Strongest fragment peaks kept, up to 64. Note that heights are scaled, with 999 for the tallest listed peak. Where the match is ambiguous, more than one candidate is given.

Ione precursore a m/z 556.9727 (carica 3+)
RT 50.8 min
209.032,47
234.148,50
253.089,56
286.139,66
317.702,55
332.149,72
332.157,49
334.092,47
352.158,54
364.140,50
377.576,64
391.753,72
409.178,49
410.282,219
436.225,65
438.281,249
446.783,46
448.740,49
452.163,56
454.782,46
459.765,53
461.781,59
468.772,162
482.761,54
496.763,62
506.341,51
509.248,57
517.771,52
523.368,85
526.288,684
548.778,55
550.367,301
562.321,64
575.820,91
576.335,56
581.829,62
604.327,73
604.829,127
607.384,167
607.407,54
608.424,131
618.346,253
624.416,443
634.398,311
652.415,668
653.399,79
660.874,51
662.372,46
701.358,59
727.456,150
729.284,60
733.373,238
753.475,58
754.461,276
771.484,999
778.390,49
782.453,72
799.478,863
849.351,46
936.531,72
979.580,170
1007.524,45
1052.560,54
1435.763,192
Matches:
1. RPAILTFHDVGLDSK, 0.99
Molecular formula: C75H121N21O22 | Calculated mass: 1667.8995 Da | Bonds covered: 9 of 14 | Neutral mass: 1667.896 Da | Order taken from the database: R1-I4, L5-T6, S14-K15
Annotation: y2 (234.148), y6 (618.346), y7 (733.373), y9(2+) (509.248), b4 (438.281), b6 (652.415), b7 (799.478), b8 (936.531), b8(2+) (468.772), b9(2+) (526.288), b10(2+) (575.820), b11(2+) (604.327), b12(2+) (660.874), b13 (1435.763), y3-NH3 (332.149), b6-H2O (634.398), b6-H2O(2+) (317.702), b7-NH3 (782.453), b8-H2O(2+) (459.765), b9-NH3(2+) (517.771), a6 (624.416), a7 (771.484), int. GLD (286.139), int. HDV (352.158)

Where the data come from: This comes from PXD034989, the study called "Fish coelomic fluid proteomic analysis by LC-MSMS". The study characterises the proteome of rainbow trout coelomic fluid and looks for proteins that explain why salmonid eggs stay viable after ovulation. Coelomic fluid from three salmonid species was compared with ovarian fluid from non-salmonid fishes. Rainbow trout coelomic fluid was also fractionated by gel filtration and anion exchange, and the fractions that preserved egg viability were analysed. The protein sample was treated with trypsin for digestion. MS used: timsTOF Pro.